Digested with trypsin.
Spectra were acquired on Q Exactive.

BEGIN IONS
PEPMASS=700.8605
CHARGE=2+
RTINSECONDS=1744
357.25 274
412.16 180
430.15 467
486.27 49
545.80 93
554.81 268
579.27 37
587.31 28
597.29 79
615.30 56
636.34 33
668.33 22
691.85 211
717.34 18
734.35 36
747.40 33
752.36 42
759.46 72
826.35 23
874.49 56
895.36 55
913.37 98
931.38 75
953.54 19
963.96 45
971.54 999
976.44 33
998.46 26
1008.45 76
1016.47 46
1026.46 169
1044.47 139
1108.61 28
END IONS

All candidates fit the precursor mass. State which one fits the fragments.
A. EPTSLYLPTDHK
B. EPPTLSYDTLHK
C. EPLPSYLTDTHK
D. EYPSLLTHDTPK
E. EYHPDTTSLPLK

Option E. Compare the matched b and y ions: 2 for A, 1 for B, 1 for C, 5 for D and 10 for E.

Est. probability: 0.99
Fragment assignments: 357.25 -> y3, 412.16 -> b3-H2O, 486.27 -> y9++, 545.80 -> y10-H2O++, 554.81 -> y10++, 615.30 -> internal PDTTSL, 636.34 -> y11++, 691.85 -> precursor-H2O++, 759.46 -> y7, 826.35 -> b7-H2O, 874.49 -> y8, 913.37 -> b8-H2O, 931.38 -> b8, 953.54 -> y9-H2O, 971.54 -> y9, 1016.47 -> a9, 1026.46 -> b9-H2O, 1044.47 -> b9, 1108.61 -> y10